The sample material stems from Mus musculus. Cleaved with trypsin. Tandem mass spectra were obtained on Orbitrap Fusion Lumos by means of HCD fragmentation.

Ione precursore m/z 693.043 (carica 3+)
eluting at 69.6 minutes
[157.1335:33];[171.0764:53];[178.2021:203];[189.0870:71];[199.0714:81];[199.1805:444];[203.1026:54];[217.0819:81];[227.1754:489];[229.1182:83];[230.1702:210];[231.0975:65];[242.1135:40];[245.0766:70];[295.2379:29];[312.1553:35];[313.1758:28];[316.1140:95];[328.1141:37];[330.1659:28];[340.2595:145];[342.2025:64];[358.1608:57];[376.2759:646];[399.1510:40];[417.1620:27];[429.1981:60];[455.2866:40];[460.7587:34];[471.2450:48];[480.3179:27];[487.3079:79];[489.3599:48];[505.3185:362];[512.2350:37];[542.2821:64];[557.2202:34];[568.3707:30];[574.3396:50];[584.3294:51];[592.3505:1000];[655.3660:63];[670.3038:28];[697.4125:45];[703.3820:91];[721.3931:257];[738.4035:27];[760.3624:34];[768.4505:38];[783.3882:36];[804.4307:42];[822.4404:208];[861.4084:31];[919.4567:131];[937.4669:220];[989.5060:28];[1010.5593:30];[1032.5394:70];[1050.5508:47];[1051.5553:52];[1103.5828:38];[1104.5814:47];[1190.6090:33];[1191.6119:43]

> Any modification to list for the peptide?
Yes. Mods: a TMT 6/10/11-plex tag on K17.

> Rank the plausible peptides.
#1 ILLLDEATSALDTESEK[TMT6plex] | confident, 99%

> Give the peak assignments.
171.0764 [internal-TS-H2O]; 189.0870 [internal-TS]; 199.0714 [internal-DT-H2O]; 199.1805 [a2]; 203.1026 [internal-TE-CO]; 217.0819 [internal-DT]; 227.1754 [b2]; 229.1182 [internal-LD]; 230.1702 [tag ion]; 231.0975 [internal-TE]; 245.0766 [internal-DE]; 312.1553 [internal-LDT-H2O]; 316.1140 [internal-DEA]; 330.1659 [internal-LDT]; 340.2595 [b3]; 342.2025 [internal-LLD]; 358.1608 [internal-LDE]; 376.2759 [y1]; 417.1620 [internal-DEAT]; 429.1981 [internal-LDEA]; 455.2866 [internal-LLLD]; 471.2450 [internal-LLDE]; 487.3079 [y2-H2O]; 505.3185 [y2]; 568.3707 [b5]; 574.3396 [y3-H2O]; 592.3505 [y3]; 697.4125 [b6]; 703.3820 [y4-H2O]; 721.3931 [y4]; 768.4505 [b7]; 804.4307 [y5-H2O]; 822.4404 [y5]; 919.4567 [y6-H2O]; 937.4669 [y6]; 1032.5394 [y7-H2O]; 1050.5508 [y7]; 1051.5553 [y7 isotope]; 1103.5828 [y8-H2O]; 1104.5814 [y8-H2O isotope]; 1190.6090 [y9-H2O]; 1191.6119 [y9-H2O isotope]

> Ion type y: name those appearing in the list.
y1, y2, y3, y4, y5, y6 and y7.

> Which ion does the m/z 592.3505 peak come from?
m/z 592.3505 represents y3, namely the last 3 residues (SEK), charge 1+.